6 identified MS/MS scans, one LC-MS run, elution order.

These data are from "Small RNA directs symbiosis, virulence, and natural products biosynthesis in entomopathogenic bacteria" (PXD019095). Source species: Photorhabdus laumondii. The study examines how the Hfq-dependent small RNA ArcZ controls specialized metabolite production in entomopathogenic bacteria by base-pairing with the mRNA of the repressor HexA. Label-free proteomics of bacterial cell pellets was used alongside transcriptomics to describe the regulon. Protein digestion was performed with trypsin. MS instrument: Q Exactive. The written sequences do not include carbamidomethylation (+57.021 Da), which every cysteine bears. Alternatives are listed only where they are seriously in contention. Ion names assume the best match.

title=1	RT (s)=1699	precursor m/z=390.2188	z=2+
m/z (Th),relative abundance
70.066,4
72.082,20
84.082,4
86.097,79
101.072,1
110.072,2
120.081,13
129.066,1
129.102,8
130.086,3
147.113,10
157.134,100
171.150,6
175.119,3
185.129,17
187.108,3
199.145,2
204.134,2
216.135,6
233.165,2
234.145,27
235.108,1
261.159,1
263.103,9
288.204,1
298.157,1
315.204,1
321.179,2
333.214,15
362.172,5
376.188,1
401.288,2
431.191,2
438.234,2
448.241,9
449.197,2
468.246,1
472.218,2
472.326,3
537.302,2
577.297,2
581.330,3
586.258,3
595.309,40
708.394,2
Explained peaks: y1+ (147.113), y2+ (234.145), y3+ (333.214), y4+ (448.241), y5+ (595.309), y5++ (298.157), y6+ (708.394), b2+ (185.129), y1-H2O+ (129.102), y1-NH3+ (130.086), y2-H2O+ (216.135), y3-H2O+ (315.204), y5-H2O+ (577.297), a2+ (157.134), internal VS (187.108), internal IF-CO (233.165), internal FD-CO (235.108), internal IF (261.159), internal FD (263.103), internal FDV (362.172), internal IFD (376.188), internal FDVS (449.197), immonium V (72.082), immonium K-NH3 (84.082), immonium L/I (86.097), immonium F (120.081)
Proposed peptide: AIFDVSK
Certainty: 99%
Monoisotopic mass: 778.4225 Da; Error: +0.7 ppm; Explained intensity: 90%; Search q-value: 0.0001; Protein's organism: Photorhabdus laumondii; Neutral mass: 778.423 Da

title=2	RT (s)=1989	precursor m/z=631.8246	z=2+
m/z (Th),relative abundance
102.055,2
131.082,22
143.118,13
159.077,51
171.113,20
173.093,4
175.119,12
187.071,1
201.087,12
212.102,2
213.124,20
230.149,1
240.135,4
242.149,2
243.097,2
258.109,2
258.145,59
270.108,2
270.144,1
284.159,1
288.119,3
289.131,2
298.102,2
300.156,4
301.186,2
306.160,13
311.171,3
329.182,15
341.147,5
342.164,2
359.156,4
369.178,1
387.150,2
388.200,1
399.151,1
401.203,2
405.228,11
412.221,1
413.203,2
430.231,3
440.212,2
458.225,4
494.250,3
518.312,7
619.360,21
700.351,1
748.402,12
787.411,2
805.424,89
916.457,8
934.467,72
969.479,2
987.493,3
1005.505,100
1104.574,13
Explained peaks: y1+ (175.119), y2+ (306.160), y3+ (405.228), y4+ (518.312), y5+ (619.360), y6+ (748.402), y7+ (805.424), y8+ (934.467), y9+ (1005.505), y10+ (1104.574), b2+ (159.077), b3+ (258.145), b4+ (329.182), b5+ (458.225), y2-NH3+ (289.131), y3-NH3+ (388.200), y7-H2O+ (787.411), y8-H2O+ (916.457), y9-H2O+ (987.493), y9-H2O++ (494.250), b3-H2O+ (240.135), b4-H2O+ (311.171), b5-H2O+ (440.212), a2+ (131.082), a3+ (230.149), a4+ (301.186), a5+ (430.231), internal AV-CO (143.118), internal AV (171.113), internal AE-CO (173.093), internal EG (187.071), internal AE (201.087), internal AVA (242.149), internal AEG (258.109), internal GET-H2O (270.108), internal GET (288.119), internal VAE (300.156), internal AEGE (387.150), internal GETL (401.203), immonium E (102.055)
Proposed peptide: SAVAEGETLVMR
Certainty: 99%
Monoisotopic mass: 1261.6336 Da; Error: +0.8 ppm; Explained intensity: 93%; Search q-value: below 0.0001; Neutral mass: 1261.635 Da

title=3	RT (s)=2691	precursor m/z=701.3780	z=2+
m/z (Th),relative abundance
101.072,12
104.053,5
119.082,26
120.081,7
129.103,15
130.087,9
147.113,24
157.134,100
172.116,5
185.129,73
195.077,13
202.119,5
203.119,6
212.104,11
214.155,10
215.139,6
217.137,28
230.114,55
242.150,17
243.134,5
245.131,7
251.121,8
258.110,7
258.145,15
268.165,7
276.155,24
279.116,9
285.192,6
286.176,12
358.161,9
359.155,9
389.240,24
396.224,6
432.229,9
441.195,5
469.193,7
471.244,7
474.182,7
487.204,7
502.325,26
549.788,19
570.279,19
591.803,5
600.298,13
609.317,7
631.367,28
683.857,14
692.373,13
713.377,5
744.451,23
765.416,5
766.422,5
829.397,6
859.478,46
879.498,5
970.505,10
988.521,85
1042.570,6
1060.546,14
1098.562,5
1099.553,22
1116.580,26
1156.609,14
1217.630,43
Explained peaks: y1+ (147.113), y2+ (276.155), y3+ (389.240), y4+ (502.325), y5+ (631.367), y6+ (744.451), y7+ (859.478), y8+ (988.521), y9+ (1116.580), y10+ (1217.630), y10++ (609.317), b2+ (185.129), b3+ (286.176), y1-H2O+ (129.103), y1-NH3+ (130.087), y2-H2O+ (258.145), y8-H2O+ (970.505), y9-H2O+ (1098.562), y9-NH3+ (1099.553), y9-H2O++ (549.788), b3-H2O+ (268.165), b4-H2O+ (396.224), a2+ (157.134), precursor-H2O++ (692.373), internal TQ-CO (202.119), internal TQ-H2O (212.104), internal LT (215.139), internal TQ (230.114), internal IE (243.134), internal QE (258.110), internal EDI (358.161), internal TQE (359.155), internal DIEL (471.244), internal TQED (474.182), internal EDIE (487.204), immonium Q (101.072)
Proposed peptide: ALTQEDIELLEK
Certainty: 99%
Monoisotopic mass: 1400.7399 Da; Error: +1.1 ppm; Explained intensity: 74%; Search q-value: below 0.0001; Protein's organism: Photorhabdus laumondii; Neutral mass: 1400.741 Da

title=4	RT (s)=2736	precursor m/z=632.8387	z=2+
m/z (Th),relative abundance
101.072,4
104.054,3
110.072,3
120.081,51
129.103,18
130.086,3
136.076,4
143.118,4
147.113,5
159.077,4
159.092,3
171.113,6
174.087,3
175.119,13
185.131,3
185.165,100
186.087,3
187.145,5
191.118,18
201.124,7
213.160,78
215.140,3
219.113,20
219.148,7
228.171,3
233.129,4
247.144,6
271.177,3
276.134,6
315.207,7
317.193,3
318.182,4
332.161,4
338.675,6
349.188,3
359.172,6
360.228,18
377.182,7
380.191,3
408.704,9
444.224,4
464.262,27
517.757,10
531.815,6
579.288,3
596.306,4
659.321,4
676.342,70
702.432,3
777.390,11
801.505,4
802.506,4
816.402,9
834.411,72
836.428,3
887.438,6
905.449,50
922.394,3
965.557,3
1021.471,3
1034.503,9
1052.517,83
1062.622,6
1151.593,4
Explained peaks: y1+ (175.119), y3+ (317.193), y4+ (464.262), y5+ (579.288), y6+ (676.342), y6++ (338.675), y7+ (777.390), y8+ (834.411), y9+ (905.449), y10+ (1052.517), y11+ (1151.593), b2+ (213.160), b3+ (360.228), y6-NH3+ (659.321), y7-H2O++ (380.191), y8-H2O+ (816.402), y8-H2O++ (408.704), y9-H2O+ (887.438), y9-H2O++ (444.224), y10-H2O+ (1034.503), y10-H2O++ (517.757), a2+ (185.165), internal GT (159.077), internal FA-CO (191.118), internal FA (219.113), internal VF-CO (219.148), internal VF (247.144), internal FAG (276.134), internal VFA (318.182), internal FAGT (377.182), immonium F (120.081)
Proposed peptide: IVFAGTPDFAAR
Certainty: 99%
Monoisotopic mass: 1263.6612 Da; Error: +1.3 ppm; Explained intensity: 83%; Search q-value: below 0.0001; Protein's organism: Photorhabdus laumondii; Neutral mass: 1263.663 Da

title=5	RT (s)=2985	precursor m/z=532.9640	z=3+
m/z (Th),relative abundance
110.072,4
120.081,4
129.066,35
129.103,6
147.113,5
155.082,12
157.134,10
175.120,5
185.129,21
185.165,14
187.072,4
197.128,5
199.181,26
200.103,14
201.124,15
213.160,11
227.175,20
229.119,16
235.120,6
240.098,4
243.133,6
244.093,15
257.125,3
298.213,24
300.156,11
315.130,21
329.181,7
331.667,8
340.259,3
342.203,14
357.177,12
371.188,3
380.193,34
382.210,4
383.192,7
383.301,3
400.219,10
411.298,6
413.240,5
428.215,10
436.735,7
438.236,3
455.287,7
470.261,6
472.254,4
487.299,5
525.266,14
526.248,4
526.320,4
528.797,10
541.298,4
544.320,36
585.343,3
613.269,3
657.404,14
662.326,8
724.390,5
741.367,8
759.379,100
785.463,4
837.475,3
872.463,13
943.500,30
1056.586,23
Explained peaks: y1+ (147.113), y4+ (438.236), y5+ (525.266), y6+ (662.326), y6++ (331.667), y7+ (759.379), y7++ (380.193), y8+ (872.463), y8++ (436.735), y9+ (943.500), y9++ (472.254), y10+ (1056.586), y10++ (528.797), y11++ (585.343), b2+ (129.066), b3+ (200.103), b4+ (315.130), b5+ (428.215), b6+ (541.298), y1-H2O+ (129.103), y7-H2O+ (741.367), y7-H2O++ (371.188), a5+ (400.219), internal IA-CO (157.134), internal IA (185.129), internal AD (187.072), internal LI-CO (199.181), internal DL-CO (201.124), internal LI (227.175), internal DL (229.119), internal PH (235.120), internal GAD (244.093), internal IIA (298.213), internal ADL (300.156), internal LII (340.259), internal DLI (342.203), internal GADL (357.177), internal LIIA (411.298), internal ADLI (413.240), internal DLII (455.287), internal PHSGF (526.248), internal PHSGFS (613.269), immonium H (110.072), immonium F (120.081)
Proposed peptide: AGADLIIAIPHSGFSK
Certainty: 99%
Monoisotopic mass: 1595.8671 Da; Error: +1.9 ppm; Explained intensity: 79%; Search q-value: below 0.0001; Protein's organism: Photorhabdus laumondii; Neutral mass: 1595.870 Da

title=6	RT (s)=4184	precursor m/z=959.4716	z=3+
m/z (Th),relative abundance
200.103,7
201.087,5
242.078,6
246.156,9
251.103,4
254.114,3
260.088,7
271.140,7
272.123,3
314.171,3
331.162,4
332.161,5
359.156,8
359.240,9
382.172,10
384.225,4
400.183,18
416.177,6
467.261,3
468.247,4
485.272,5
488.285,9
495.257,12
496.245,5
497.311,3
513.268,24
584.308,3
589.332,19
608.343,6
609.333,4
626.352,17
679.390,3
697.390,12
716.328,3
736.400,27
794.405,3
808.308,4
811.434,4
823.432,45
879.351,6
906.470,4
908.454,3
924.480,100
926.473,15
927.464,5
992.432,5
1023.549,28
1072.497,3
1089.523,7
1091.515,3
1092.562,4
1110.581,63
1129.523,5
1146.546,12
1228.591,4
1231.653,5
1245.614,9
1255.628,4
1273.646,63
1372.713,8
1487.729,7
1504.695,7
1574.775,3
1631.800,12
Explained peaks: y2+ (246.156), y3+ (359.240), y4+ (488.285), y5+ (589.332), y6+ (736.400), y7+ (823.432), y8+ (924.480), y9+ (1023.549), y10+ (1110.581), y11+ (1273.646), y12+ (1372.713), y13+ (1487.729), y14+ (1574.775), y15+ (1631.800), b2+ (201.087), b3+ (272.123), b4+ (400.183), b5+ (513.268), b6+ (626.352), b7+ (697.390), b8+ (811.434), b10+ (1089.523), b11+ (1146.546), b12+ (1245.614), b15+ (1504.695), y8-H2O+ (906.470), y10-H2O+ (1092.562), y11-H2O+ (1255.628), b3-H2O+ (254.114), b4-H2O+ (382.172), b5-H2O+ (495.257), b5-NH3+ (496.245), b6-H2O+ (608.343), b8-NH3+ (794.405), b9-H2O+ (908.454), b10-NH3+ (1072.497), b11-NH3+ (1129.523), b12-NH3+ (1228.591), a5+ (485.272), internal AQ (200.103), internal GSD-H2O (242.078), internal YS (251.103), internal GSD (260.088), internal AAQ (271.140), internal ELA (314.171), internal VGSD (359.156), internal AAQI (384.225)
Proposed peptide: EAAQILANDYGVGSDVYSVTSFTELAR
Certainty: 99%
Monoisotopic mass: 2875.3876 Da; Error: +1.9 ppm; Explained intensity: 88%; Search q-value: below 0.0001; Protein's organism: Photorhabdus laumondii; Neutral mass: 2875.393 Da